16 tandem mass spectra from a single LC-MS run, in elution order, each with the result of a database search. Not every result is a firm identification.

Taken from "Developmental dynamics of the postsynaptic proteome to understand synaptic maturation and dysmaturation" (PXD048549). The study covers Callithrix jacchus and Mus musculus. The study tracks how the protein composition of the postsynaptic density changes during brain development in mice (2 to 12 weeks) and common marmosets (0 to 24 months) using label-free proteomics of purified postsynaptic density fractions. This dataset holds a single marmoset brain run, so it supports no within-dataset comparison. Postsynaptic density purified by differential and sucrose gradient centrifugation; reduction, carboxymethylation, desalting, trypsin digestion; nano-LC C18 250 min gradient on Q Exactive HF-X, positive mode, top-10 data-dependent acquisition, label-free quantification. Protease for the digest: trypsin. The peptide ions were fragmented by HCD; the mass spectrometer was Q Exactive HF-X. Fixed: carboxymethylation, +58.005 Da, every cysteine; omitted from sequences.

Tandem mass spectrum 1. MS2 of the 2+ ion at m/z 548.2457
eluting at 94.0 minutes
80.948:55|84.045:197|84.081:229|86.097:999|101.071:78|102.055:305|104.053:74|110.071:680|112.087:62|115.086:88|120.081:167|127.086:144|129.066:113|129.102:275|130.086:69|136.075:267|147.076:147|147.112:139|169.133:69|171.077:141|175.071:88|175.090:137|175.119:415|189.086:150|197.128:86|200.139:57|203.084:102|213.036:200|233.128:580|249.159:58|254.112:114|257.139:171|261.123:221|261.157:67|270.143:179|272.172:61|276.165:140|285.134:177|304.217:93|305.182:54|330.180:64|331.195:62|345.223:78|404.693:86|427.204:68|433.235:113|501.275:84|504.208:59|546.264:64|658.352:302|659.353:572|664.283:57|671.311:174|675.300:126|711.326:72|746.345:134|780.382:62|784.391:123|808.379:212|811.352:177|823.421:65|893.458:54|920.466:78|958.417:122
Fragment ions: y(1) at 175.12, y(2) at 276.17, y(6) at 664.28, y(7) at 811.35, y(8) at 958.42, b(2) at 285.13, a(2) at 257.14, immonium E-18 at 84.05, immonium E at 102.06, immonium H at 110.07, immonium R-17 at 112.09, immonium F at 120.08
Candidates:
- HFFSGDETR (very high)
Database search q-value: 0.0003

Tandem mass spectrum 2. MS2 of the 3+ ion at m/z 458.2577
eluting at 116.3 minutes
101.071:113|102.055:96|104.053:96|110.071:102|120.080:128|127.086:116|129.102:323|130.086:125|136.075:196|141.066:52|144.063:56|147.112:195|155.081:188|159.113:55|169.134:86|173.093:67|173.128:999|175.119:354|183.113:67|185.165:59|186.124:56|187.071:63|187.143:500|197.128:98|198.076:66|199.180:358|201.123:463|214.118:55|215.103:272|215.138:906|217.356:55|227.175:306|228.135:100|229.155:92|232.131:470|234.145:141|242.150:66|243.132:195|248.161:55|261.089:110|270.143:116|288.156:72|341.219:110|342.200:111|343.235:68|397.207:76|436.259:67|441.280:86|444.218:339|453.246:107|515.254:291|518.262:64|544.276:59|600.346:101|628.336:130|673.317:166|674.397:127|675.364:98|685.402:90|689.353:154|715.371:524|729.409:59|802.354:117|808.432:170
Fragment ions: y(1) at 147.11, y(3) at 343.24, y(8) at 808.43, y(9)^2 at 453.25, b(2) at 215.14, y(1)-18 at 129.10, y(1)-17 at 130.09, y(2)-17 at 229.16, b(2)-18 at 197.13, a(2) at 187.14, immonium H at 110.07
Candidates:
- TLVPGPPGSSHPVK (high)
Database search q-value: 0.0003

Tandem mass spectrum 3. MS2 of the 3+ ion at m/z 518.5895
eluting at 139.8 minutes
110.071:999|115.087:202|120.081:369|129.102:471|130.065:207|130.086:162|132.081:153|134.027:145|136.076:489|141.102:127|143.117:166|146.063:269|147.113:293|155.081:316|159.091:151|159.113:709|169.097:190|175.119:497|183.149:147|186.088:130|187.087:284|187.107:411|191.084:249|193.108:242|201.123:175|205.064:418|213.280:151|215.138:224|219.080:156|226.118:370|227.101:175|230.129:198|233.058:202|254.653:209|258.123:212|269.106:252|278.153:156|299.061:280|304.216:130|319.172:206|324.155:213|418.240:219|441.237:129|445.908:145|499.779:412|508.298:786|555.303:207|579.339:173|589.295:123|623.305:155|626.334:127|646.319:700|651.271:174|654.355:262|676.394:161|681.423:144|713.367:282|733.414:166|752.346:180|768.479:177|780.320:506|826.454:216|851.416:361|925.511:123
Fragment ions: y(1) at 175.12, y(4) at 508.30, y(4)^2 at 254.65, y(5) at 579.34, y(6) at 676.39, y(7) at 733.41, y(10)^2 at 499.78, y(13)^3 at 441.24, b(2) at 233.06, a(1) at 134.03, a(2) at 205.06, int(PAG) at 226.12, int(PPE) at 324.16, int(PPEPPA) at 589.30, immonium H at 110.07
Candidates:
- CAPPEPPAGPAPHVR (very high)
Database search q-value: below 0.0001

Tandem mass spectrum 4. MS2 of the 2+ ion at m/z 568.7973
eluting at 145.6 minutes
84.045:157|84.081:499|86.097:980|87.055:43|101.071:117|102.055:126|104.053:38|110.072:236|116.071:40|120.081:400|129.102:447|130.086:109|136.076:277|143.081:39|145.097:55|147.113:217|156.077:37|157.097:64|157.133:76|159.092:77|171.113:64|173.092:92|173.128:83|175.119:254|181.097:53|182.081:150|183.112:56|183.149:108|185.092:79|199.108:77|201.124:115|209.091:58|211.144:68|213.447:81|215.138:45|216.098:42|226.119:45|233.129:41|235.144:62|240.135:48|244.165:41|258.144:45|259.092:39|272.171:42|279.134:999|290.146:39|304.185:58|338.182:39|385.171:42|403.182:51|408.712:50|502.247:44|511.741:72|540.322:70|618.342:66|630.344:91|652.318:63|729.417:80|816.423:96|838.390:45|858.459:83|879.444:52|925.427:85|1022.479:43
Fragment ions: y(1) at 175.12, y(5) at 652.32, y(7) at 879.44, b(2) at 258.14, b(2)-18 at 240.14, immonium E-18 at 84.05, immonium K-17 at 84.08, immonium L/I at 86.10, immonium N at 87.06, immonium Q at 101.07, immonium E at 102.06, immonium M at 104.05, immonium F at 120.08
Candidates:
- KENIFQMAR (high)
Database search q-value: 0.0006

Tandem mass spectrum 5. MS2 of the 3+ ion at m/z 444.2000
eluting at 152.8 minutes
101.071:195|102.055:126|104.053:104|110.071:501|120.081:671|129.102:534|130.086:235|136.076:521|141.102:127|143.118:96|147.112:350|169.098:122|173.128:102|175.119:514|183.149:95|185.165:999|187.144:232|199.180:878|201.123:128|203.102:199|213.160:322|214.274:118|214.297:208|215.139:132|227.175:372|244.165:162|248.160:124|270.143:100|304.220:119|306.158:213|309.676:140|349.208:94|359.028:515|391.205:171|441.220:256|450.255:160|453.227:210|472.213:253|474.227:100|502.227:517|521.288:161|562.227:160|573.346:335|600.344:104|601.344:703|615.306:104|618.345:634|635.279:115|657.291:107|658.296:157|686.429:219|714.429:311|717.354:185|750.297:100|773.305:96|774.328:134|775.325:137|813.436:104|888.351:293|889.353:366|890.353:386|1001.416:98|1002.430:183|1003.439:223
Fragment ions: y(1) at 175.12, y(2) at 306.16, y(3) at 453.23, b(4) at 472.21, b(5) at 635.28, b(6) at 750.30, immonium Q at 101.07, immonium E at 102.06, immonium M at 104.05, immonium F at 120.08, immonium Y at 136.08
Candidates:
- AREDYDQFMR (very high)
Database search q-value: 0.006

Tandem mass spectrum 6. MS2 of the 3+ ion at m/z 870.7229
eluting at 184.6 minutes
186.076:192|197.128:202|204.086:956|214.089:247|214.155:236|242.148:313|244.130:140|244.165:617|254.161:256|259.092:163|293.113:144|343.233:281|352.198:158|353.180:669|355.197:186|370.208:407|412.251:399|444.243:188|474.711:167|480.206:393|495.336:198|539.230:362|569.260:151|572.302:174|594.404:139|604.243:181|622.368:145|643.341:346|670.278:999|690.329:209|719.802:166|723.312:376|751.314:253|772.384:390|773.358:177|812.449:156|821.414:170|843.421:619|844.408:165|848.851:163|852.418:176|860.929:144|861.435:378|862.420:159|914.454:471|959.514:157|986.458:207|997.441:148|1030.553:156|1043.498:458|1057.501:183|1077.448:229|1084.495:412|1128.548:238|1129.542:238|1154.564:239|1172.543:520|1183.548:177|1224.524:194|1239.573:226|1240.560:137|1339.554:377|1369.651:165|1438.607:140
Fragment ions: y(2) at 244.17, y(4) at 444.24, y(5) at 572.30, y(6) at 643.34, y(7) at 772.38, y(8) at 843.42, y(9) at 914.45, y(10) at 1043.50, y(11) at 1172.54, b(2) at 254.16, b(6) at 690.33, b(8)^2 at 474.71, b(9) at 1077.45, b(9)^2 at 539.23, b(10) at 1224.52, b(11) at 1339.55, b(11)^2 at 670.28, b(12) at 1438.61, b(12)^2 at 719.80, b(14)^2 at 848.85, y(3)-18 at 355.20, b(10)-17^2 at 604.24, int(EE) at 259.09
Candidates:
- RPSPHDEEEFDVEEAAEAQAEPK (very high)
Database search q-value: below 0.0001

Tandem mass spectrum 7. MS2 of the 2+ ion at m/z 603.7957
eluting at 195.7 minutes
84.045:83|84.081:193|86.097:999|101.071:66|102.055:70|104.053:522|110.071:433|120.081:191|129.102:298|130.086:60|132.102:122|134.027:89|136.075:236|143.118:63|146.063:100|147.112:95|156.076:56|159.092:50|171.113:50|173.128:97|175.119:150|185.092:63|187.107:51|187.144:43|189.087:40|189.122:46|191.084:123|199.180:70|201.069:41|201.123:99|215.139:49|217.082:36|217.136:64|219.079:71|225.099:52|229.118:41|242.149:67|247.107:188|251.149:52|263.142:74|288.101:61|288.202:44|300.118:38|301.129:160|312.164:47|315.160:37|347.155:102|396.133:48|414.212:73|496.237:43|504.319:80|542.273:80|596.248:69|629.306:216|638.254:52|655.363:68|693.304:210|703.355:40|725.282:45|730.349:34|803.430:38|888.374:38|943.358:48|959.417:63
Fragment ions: y(1) at 147.11, b(2) at 225.10, y(1)-18 at 129.10, y(1)-17 at 130.09, immonium E-18 at 84.05, immonium K-17 at 84.08, immonium L/I at 86.10, immonium E at 102.06, immonium M at 104.05, immonium H at 110.07, immonium F at 120.08
Candidates:
- HSSLIDEMFK (low)

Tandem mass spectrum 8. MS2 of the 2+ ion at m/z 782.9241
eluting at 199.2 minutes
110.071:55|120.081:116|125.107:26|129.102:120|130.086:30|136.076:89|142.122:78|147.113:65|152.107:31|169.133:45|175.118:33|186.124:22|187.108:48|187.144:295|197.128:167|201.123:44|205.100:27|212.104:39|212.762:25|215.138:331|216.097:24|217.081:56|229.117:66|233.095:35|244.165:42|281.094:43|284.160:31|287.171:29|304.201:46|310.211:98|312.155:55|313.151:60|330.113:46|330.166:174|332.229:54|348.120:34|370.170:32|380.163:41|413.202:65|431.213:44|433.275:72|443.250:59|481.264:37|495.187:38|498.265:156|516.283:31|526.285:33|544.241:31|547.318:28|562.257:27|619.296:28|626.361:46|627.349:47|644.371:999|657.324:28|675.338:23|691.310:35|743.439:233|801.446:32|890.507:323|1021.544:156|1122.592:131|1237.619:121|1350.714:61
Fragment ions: y(1) at 147.11, y(3) at 332.23, y(4) at 433.28, y(5) at 547.32, y(6) at 644.37, y(7) at 743.44, y(8) at 890.51, y(9) at 1021.54, y(10) at 1122.59, y(11) at 1237.62, y(12) at 1350.71, b(2) at 215.14, b(4) at 443.25, b(6) at 675.34, y(1)-18 at 129.10, y(1)-17 at 130.09, y(6)-18 at 626.36, y(6)-17 at 627.35, b(2)-18 at 197.13, b(3)-18 at 310.21, b(5)-18 at 526.29, b(6)-18 at 657.32, a(2) at 187.14, int(GK) at 186.12, int(LD-28) at 201.12, int(TM-28) at 205.10, int(PN) at 212.10, int(NT) at 216.10, int(DT) at 217.08, int(LD) at 229.12, int(TM) at 233.10, int(TGK) at 287.17, int(TLD-18) at 312.16, int(PNT) at 313.15, int(DTM-18) at 330.11, int(TLD) at 330.17, int(DTM) at 348.12, int(PNTG) at 370.17, int(TMF) at 380.16, int(TLDT) at 431.21, int(DTMF) at 495.19, int(PNTGK) at 498.27, immonium F at 120.08
Candidates:
- LTLDTMFVPNTGKK (very high)
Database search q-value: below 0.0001

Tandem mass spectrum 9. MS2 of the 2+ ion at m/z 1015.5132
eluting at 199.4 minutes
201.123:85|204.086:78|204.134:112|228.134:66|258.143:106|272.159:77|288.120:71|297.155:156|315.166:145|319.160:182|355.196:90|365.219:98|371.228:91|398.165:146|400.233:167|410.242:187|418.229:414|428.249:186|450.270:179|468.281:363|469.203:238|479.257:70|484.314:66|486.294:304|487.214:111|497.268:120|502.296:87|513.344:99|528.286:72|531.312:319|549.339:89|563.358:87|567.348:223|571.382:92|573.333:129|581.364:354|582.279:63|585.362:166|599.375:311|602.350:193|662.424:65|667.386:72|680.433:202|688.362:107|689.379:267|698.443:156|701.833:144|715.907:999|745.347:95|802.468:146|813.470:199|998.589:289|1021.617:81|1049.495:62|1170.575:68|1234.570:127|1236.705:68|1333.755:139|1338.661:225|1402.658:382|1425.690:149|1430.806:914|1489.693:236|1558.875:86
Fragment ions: y(4) at 502.30, y(5) at 573.33, y(6) at 688.36, y(9) at 1049.50, y(11) at 1234.57, y(13) at 1402.66, y(13)^2 at 701.83, y(14) at 1489.69, y(14)^2 at 745.35, b(2) at 201.12, b(4) at 371.23, b(5) at 428.25, y(2)-17 at 258.14, y(11)-64 at 1170.58, y(13)-64 at 1338.66, y(14)-64 at 1425.69, b(5)-18 at 410.24
Candidates:
- ISLGGISPAGQDM(ox)VDANLQK (very high)
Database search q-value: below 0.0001
Probable second peptide in the scan: AISEAGAPPGSAGPLLLQPQR/2 at m/z 1015.56, with b(3) at 272.16, y(4) at 528.29, y(9) at 1021.62, y(12) at 1236.71, y(13) at 1333.76, y(14) at 1430.81, y(16) at 1558.88

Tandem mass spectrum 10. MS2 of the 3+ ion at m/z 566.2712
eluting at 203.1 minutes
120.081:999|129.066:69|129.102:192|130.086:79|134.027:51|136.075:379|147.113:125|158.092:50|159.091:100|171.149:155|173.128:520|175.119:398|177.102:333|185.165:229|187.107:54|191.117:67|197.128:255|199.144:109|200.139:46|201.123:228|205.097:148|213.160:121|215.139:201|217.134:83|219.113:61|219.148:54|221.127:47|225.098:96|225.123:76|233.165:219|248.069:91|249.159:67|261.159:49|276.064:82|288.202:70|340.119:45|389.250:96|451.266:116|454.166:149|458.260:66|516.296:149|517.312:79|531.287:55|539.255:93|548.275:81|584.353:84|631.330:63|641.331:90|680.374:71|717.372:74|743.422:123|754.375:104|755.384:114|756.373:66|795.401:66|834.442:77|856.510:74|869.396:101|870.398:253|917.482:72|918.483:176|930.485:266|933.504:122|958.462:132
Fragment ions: y(1) at 175.12, y(2) at 288.20, y(3) at 389.25, y(4) at 517.31, y(5) at 680.37, y(6) at 795.40, y(7) at 958.46, y(1)-17 at 158.09, y(8)-18^2 at 539.26, b(2)-18 at 225.12, a(2) at 215.14, immonium F at 120.08, immonium Y at 136.08
Candidates:
- EIDPFHYDYQTLR (very high)
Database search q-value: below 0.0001

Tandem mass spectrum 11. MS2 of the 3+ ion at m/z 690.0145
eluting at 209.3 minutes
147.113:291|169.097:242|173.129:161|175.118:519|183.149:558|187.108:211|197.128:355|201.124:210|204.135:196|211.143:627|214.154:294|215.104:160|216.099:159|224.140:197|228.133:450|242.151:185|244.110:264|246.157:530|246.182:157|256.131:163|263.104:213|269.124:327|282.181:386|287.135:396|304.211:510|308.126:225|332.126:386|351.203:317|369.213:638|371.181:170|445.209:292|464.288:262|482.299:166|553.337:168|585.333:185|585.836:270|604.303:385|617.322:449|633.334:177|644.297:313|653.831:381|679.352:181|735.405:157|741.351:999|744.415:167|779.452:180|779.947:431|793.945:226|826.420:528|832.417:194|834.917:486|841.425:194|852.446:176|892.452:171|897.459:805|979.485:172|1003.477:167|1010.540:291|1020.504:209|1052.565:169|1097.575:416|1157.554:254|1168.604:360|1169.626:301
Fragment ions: y(1) at 147.11, y(8) at 892.45, y(9) at 1020.50, y(10) at 1157.55, y(15)^2 at 834.92, b(3) at 287.14, y(2)-17 at 201.12, y(9)-17 at 1003.48, b(3)-18 at 269.12
Candidates:
- ASQLPAETLHQITELCGAK (high)
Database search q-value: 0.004

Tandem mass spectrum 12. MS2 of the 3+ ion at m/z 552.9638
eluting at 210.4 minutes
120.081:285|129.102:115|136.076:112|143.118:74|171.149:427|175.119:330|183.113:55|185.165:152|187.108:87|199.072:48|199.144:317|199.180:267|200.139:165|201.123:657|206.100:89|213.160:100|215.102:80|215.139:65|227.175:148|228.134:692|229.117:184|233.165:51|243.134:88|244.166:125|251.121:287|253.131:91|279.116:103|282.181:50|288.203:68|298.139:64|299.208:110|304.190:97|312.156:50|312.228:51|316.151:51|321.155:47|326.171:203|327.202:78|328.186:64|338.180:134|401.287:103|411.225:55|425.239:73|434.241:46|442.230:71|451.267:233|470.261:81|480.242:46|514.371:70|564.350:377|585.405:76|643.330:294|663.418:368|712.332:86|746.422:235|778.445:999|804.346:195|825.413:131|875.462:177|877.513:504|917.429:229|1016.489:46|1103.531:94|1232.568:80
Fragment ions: y(1) at 175.12, y(5) at 643.33, y(6) at 804.35, y(7) at 917.43, y(8) at 1016.49, y(9) at 1103.53, y(10) at 1232.57, b(2) at 199.14, b(3) at 312.23, a(2) at 171.15, int(ESV-18) at 298.14, int(ESV) at 316.15, immonium F at 120.08
Candidates:
- VVIIESVLCPSHFR (very high)
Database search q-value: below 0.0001
Probable second peptide in the scan: GGIVDVILYR/2 at m/z 552.82, with b(3) at 228.13, b(4) at 327.20, y(2) at 338.18, b(5) at 442.23, y(3) at 451.27, y(4) at 564.35, y(5) at 663.42, y(6) at 778.45, y(7) at 877.51

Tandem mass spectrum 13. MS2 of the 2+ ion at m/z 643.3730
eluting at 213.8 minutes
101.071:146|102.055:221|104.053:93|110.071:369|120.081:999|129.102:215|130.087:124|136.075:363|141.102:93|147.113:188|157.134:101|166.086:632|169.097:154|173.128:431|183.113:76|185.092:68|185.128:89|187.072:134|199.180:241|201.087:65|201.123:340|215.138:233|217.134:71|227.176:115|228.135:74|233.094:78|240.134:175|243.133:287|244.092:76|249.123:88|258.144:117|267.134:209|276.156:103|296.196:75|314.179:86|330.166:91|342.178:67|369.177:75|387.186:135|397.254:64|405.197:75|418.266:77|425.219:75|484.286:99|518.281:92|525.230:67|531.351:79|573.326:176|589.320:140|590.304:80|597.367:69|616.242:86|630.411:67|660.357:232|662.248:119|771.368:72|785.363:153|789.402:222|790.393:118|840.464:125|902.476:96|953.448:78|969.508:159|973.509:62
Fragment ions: y(1) at 147.11, y(4) at 418.27, y(5) at 531.35, y(6) at 630.41, b(2) at 187.07, y(1)-18 at 129.10, y(1)-17 at 130.09, b(5)-18 at 525.23, a(1) at 102.06, immonium Q at 101.07
Candidates:
- EGLQDIVIGITK (high)
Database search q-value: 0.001

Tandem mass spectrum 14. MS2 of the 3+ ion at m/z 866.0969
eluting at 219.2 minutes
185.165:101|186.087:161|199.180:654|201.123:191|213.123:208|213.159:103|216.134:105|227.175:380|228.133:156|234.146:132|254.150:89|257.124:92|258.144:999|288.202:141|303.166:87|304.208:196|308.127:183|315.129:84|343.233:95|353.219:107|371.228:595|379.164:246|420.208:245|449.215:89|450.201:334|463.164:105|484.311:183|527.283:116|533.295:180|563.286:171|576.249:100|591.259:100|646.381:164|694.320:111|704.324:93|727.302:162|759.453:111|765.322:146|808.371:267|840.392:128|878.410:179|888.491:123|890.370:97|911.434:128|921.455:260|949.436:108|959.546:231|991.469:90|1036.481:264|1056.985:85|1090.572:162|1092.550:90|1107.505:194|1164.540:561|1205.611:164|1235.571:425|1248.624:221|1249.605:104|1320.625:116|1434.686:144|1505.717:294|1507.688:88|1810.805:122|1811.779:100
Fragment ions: y(2) at 308.13, y(3) at 379.16, y(4) at 450.20, y(5) at 563.29, y(6) at 694.32, y(7) at 808.37, y(8) at 921.46, y(9) at 1036.48, y(10) at 1107.51, y(11) at 1164.54, y(12) at 1235.57, y(17) at 1810.81, y(20)^2 at 1056.99, b(3) at 258.14, b(4) at 371.23, b(5) at 484.31, b(12) at 1248.62, b(4)-18 at 353.22, a(4) at 343.23, int(VL-28) at 185.17, int(IS) at 201.12, int(VL) at 213.16, int(SK) at 216.13, int(IN) at 228.13, int(SSK) at 303.17, int(AGAD) at 315.13, int(PGCF) at 463.16, int(PGCFI) at 576.25
Candidates:
- SAVLISSKPGCFIAGADINMLAACK (very high)
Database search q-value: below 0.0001
Probable second peptide in the scan: LIANDDMAELLLGESK/2 at m/z 866.44, with b(2) at 227.18, y(2) at 234.15, y(4) at 420.21, b(5) at 527.28, y(5) at 533.30, y(10) at 1090.57, y(11) at 1205.61, y(12) at 1320.63, y(14) at 1505.72

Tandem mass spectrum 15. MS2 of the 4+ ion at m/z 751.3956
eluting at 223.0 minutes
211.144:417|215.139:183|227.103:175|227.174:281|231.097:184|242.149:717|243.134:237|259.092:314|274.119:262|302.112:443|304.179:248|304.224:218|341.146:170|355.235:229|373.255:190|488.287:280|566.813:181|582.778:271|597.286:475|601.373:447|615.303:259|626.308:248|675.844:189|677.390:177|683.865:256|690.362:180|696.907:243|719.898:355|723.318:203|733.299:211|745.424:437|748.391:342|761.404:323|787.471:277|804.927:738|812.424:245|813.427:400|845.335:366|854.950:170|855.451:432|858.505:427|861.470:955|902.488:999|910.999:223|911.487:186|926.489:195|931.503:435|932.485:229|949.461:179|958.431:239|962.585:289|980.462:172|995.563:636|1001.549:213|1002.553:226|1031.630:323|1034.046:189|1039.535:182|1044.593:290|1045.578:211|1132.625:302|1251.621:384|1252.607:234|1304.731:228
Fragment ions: y(6) at 745.42, y(7) at 858.51, y(8) at 995.56, y(9) at 1132.63, y(9)^2 at 566.81, y(11)^2 at 683.87, y(12)^2 at 748.39, y(13)^2 at 804.93, y(14)^2 at 861.47, y(15)^2 at 911.00, b(2) at 259.09, b(5) at 615.30, y(15)-17^2 at 902.49, b(5)-18 at 597.29, b(9)-18 at 949.46, b(11)-18^2 at 582.78, a(2) at 231.10
Candidates:
- EEVKEPPGTNTVILEYAHHLSQEILR (high)
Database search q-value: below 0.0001

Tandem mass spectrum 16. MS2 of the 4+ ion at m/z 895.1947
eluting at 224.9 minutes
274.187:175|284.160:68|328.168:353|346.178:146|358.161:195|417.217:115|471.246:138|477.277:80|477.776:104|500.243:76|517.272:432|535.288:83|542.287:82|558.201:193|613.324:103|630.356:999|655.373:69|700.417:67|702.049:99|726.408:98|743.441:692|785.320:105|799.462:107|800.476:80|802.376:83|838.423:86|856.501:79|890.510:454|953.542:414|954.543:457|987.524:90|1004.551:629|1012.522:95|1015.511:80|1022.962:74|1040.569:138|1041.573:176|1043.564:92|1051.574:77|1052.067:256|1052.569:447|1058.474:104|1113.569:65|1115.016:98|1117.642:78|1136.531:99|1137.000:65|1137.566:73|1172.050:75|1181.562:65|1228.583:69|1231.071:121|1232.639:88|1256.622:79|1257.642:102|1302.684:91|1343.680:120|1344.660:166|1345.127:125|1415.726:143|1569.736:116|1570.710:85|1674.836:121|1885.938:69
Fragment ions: y(2) at 274.19, y(4) at 517.27, y(5) at 630.36, y(6) at 743.44, y(7) at 890.51, y(8) at 1004.55, y(9) at 1117.64, y(14) at 1674.84, y(23)^2 at 1343.68, b(3) at 346.18, b(4) at 417.22, b(23)^2 at 1231.07, y(4)-17 at 500.24, y(6)-17 at 726.41, y(8)-17 at 987.52, b(3)-18 at 328.17, int(EDI) at 358.16, int(PSEED) at 558.20
Candidates:
- MTIAGTTDTPTDITHHPIPSEEDINFILNEVR (high)
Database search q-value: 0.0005